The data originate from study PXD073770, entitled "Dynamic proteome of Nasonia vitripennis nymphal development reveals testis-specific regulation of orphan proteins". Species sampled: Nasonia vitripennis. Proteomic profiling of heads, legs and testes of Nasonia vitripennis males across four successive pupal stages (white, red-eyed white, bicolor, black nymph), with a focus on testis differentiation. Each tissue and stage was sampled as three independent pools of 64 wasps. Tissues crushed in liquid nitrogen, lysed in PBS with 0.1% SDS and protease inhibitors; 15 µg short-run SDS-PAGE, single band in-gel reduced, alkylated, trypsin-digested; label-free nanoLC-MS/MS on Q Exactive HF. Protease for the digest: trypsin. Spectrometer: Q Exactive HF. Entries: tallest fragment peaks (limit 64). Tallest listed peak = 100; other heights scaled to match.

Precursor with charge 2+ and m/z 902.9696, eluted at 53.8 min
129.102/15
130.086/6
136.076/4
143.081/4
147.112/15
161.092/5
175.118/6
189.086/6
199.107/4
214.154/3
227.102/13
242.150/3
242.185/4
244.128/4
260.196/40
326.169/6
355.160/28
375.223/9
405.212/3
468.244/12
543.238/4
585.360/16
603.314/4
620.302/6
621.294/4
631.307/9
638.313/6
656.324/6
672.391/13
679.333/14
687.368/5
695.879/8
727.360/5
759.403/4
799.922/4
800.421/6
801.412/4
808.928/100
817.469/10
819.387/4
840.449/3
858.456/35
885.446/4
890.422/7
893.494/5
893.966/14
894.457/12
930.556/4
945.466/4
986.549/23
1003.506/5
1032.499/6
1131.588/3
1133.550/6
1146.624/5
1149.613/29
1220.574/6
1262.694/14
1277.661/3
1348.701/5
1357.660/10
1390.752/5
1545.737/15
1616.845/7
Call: STPEQLYKGESPLDLK (0.99)
Modified residues: none
Precursor mass error: -0.4 ppm
Intensity explained: 81%
Bond coverage: 11 of 15
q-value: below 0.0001
Neutral mass: 1803.925 Da
Order taken from the database: S1-T2, P3-E4, G9-E10, P12-L13
Matched peaks: 147.112: y1, 260.196: y2, 375.223: y3, 585.360: y5, 672.391: y6, 858.456: y8, 986.549: y9, 1149.613: y10, 1262.694: y11, 1390.752: y12, 695.879: y12(2+), 1616.845: y14, 808.928: y14(2+), 189.086: b2, 543.238: b5, 656.324: b6, 819.387: b7, 1133.550: b10, 1220.574: b11, 1545.737: b14, 129.102: y1-H2O, 130.086: y1-NH3, 242.185: y2-H2O, 840.449: y8-H2O, 687.368: y12-NH3(2+), 799.922: y14-H2O(2+), 800.421: y14-NH3(2+), 638.313: b6-H2O, 161.092: a2, 893.966: p-H2O(2+), 894.457: p-NH3(2+), 199.107: int TP, 214.154: int QL-CO, 227.102: int PE, 242.150: int QL, 326.169: int PLD, 355.160: int PEQ, 405.212: int QLY, 468.244: int PEQL, 631.307: int PEQLY, 759.403: int PEQLYK, 136.076: Imm-Y